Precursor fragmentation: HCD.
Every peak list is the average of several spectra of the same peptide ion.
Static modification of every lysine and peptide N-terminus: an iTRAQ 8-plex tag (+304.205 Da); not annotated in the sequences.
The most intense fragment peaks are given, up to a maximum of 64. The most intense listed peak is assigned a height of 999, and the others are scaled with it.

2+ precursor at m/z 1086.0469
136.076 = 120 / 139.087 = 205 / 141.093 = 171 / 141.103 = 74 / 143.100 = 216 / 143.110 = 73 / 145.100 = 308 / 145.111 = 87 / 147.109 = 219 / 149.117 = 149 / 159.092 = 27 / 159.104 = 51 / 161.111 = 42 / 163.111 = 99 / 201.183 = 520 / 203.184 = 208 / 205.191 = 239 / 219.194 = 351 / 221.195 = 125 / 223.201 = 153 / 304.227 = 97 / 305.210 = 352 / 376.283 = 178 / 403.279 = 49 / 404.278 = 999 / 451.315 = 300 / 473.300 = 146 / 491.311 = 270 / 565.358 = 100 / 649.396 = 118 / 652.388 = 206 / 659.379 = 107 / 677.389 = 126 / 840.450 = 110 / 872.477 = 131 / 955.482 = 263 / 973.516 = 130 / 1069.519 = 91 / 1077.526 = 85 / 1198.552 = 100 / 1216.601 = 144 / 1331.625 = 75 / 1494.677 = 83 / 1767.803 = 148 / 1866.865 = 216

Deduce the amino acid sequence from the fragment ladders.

The neutral mass calculated from the precursor m/z 1086.0469 and charge 2+ is 2170.079 Da.

y series, C-terminal residue first, counted from water plus a proton (19.018):
y1 451.315: +432.297 = K(+304.21)
y2 565.358: +114.043 = N
y3 652.388: +87.030 = S
y5 872.477: +220.089 = a gap that fits G + Y (order open)
y6 973.516: +101.039 = T
y8 1216.601: +243.085 = a gap that fits D + Q, or E + N, or G + W (order open)
y9 1331.625: +115.024 = D
y10 1494.677: +163.052 = Y
y12 1767.803: +273.126 = a gap that fits S + W (order open)
Delta mass, final y ion to intact peptide (MH+): 403.28 = V with the terminal +304.21

The b-ion series, read from the N-terminus, with a start of 1.007 (one proton):
b1 404.278: +403.271 = V with the terminal +304.21
b2 491.311: +87.033 = S
b3 677.389: +186.078 = W
b4 840.450: +163.061 = Y
b5 955.482: +115.032 = D
b6 1069.519: +114.037 = N
b7 1198.552: +129.033 = E

These steps get as far as VSWYDNET(220.089 Da)SNK, leaving the gaps open.

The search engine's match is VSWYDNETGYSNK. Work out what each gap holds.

220.089 = GY (calculated 220.085)
Calculated mass 2170.079 Da; observed 2170.079 Da.

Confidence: 99%
Explained peaks: 136.08 -> immonium Y, 159.09 -> immonium W, 305.21 -> intact tag, 376.28 -> a1, 404.28 -> b1, 451.32 -> y1, 473.30 -> b2-H2O, 491.31 -> b2, 565.36 -> y2, 649.40 -> a3, 652.39 -> y3, 659.38 -> b3-H2O, 677.39 -> b3, 840.45 -> b4, 872.48 -> y5, 955.48 -> b5, 973.52 -> y6, 1069.52 -> b6, 1077.53 -> precursor-NH3^2+, 1198.55 -> b7, 1216.60 -> y8, 1331.63 -> y9, 1494.68 -> y10, 1767.80 -> y12